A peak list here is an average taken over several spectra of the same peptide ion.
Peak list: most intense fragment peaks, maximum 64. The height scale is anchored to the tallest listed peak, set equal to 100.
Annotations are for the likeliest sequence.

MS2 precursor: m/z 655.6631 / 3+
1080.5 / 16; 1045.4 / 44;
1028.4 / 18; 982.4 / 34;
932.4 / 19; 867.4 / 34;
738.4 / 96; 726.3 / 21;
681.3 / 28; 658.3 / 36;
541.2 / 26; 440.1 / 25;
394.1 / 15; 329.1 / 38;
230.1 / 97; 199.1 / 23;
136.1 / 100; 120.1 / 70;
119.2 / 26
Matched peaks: Imm-Y at 136.1 | b2 at 230.1 | y10 at 1045.4 | b3 at 329.1 | b6 at 658.3 | y17^2+ at 932.4 | y10-17 at 1028.4
Peptide: TQVTVEYVNEGGAM[Oxidation]VPVR
Confidence in the match: high
Mods: oxidation on M14; Formula: C84H137N23O29S; Calculated monoisotopic mass: 1963.9673 Da; Backbone bonds with an ion: 5 of 17

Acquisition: Material from Zea mays was analysed. The fragments were produced by HCD. Fragment m/z values are accurate only to about 0.5.